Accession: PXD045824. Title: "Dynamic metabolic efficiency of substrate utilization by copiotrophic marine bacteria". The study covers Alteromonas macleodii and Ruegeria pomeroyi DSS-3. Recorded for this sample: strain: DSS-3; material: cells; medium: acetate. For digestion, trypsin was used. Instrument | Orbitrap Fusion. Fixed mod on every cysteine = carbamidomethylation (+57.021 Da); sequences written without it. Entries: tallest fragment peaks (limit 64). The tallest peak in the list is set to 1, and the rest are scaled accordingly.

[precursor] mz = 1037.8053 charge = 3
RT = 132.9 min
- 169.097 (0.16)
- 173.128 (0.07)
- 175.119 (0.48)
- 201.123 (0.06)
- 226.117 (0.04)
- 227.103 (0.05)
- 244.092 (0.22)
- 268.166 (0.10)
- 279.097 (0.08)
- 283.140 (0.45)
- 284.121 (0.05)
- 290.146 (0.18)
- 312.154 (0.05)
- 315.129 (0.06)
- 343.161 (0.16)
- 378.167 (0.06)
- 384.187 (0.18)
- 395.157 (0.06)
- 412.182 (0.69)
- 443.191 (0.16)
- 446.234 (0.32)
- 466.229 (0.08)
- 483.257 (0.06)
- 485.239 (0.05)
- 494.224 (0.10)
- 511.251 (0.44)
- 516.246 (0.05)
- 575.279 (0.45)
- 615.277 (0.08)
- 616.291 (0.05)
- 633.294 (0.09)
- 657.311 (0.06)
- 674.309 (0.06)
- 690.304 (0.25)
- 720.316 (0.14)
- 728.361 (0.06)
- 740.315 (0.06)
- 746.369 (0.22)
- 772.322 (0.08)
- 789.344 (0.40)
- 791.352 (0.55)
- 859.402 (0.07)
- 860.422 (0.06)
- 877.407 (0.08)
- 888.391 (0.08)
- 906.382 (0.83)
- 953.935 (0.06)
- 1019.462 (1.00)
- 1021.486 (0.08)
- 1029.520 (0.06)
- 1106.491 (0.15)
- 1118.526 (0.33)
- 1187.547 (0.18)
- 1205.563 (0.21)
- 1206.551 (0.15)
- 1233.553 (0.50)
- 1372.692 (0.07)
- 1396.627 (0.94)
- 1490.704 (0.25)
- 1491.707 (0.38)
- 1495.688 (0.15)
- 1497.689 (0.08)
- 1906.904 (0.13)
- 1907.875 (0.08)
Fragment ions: [(175.12, "y1 +R"), (290.15, "y2 +D"), (446.23, "y4 +GV"), (575.28, "y5 +E"), (690.30, "y6 +D"), (791.35, "y7 +T"), (906.38, "y8 +D"), (1019.46, "y9 +L"), (1118.53, "y10 +V"), (1233.55, "y11 +D"), (1396.63, "y12 +Y"), (1495.69, "y13 +V"), (953.94, "y17²⁺"), (633.29, "b6"), (746.37, "b7 +L"), (877.41, "b8 +M"), (1106.49, "b11 +GDG"), (1205.56, "b12 +V"), (268.17, "b3-H2O"), (615.28, "b6-H2O"), (728.36, "b7-H2O"), (859.40, "b8-H2O"), (1187.55, "b12-H2O"), (169.10, "int(PA)"), (244.09, "int(NE)"), (279.10, "int(YD)"), (283.14, "int(PAN)"), (315.13, "int(ANE)"), (343.16, "int(NEV)"), (378.17, "int(VYD)"), (412.18, "int(PANE)"), (511.25, "int(PANEV)"), (674.31, "int(PANEVY)")]
Peptide: ATLEM[Oxidation]ALMGDGVPANEVYDVLDTDEGVDR
Reliability: very strong
Modified residues: oxidation on M5
Formula: C130H207N33O51S2
Error: -3.8 ppm
Backbone bonds with an ion: 17 of 28
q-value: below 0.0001
Protein: Polyamine ABC trasnporter, periplasmic polyamine-binding protein (SPO3473, Q5LMT9)
Protein's organism: Ruegeria pomeroyi
Residues the ladder does not order: A1-A6, G9-G11, P13-E16, G26-V27